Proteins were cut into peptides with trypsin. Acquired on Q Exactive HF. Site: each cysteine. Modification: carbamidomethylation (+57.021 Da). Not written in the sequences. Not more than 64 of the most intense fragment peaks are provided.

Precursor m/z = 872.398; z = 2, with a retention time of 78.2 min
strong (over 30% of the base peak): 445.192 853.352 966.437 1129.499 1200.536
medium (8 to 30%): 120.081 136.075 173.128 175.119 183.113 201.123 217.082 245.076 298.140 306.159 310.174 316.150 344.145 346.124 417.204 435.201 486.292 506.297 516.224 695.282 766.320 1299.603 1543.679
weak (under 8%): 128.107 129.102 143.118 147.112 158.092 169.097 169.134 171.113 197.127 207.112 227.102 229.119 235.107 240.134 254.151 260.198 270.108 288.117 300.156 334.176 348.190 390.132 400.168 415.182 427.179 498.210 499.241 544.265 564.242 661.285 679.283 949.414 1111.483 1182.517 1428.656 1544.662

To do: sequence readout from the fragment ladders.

Precursor neutral mass is 1742.781 Da (m/z 872.398, charge state 2+).

y series from the C-terminal end, starting value H2O + H+ (19.018):
y1 175.119: +156.101 = R
y2 306.159: +131.040 = M
y3 435.201: +129.042 = E
y4 564.242: +129.041 = E
y5 695.282: +131.040 = M
y6 766.320: +71.038 = A
y7 853.352: +87.032 = S
y8 966.437: +113.085 = L/I
y9 1129.499: +163.062 = Y
y10 1200.536: +71.037 = A
y11 1299.603: +99.067 = V
y12 1428.656: +129.053 = E
y13 1543.679: +115.023 = D
MH+ minus the last y ion: 200.11 = a gap, perhaps L/I + S, or T + V

b ladder from the N-terminus, baseline proton = 1.007:
b2 201.123: +200.116 = a gap, perhaps L/I + S, or T + V
b3 316.150: +115.027 = D
b4 445.192: +129.042 = E
b5 544.265: +99.073 = V

From these steps alone: (200.116 Da)DEVAYLSAMEEMR. Each L may be isoleucine.

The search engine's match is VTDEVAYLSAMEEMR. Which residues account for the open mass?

200.116: VT, 200.116 by calculation
Its calculated mass is 1742.786 Da, and the precursor gives 1742.781.

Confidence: 99%
Fragment annotation:
* 136.08 = imm Y
* 143.12 = int(VA-CO)
* 158.09 = y1-NH3
* 171.11 = int(VA)
* 173.13 = a2
* 175.12 = y1
* 183.11 = b2-H2O
* 201.12 = b2
* 207.11 = int(AY-CO)
* 217.08 = int(TD)
* 229.12 = int(EV)
* 235.11 = int(AY)
* 245.08 = int(DE)
* 298.14 = b3-H2O
* 300.16 = int(EVA)
* 306.16 = y2
* 316.15 = b3
* 334.18 = int(VAY)
* 344.15 = int(DEV)
* 346.12 = int(TDE)
* 348.19 = int(AYL)
* 390.13 = int(MEE)
* 415.18 = int(DEVA)
* 427.18 = y7++
* 435.20 = y3
* 445.19 = b4
* 544.27 = b5
* 564.24 = y4
* 695.28 = y5
* 766.32 = y6
* 853.35 = y7
* 949.41 = y8-NH3
* 966.44 = y8
* 1111.48 = y9-H2O
* 1129.50 = y9
* 1182.52 = y10-H2O
* 1200.54 = y10
* 1299.60 = y11
* 1428.66 = y12
* 1543.68 = y13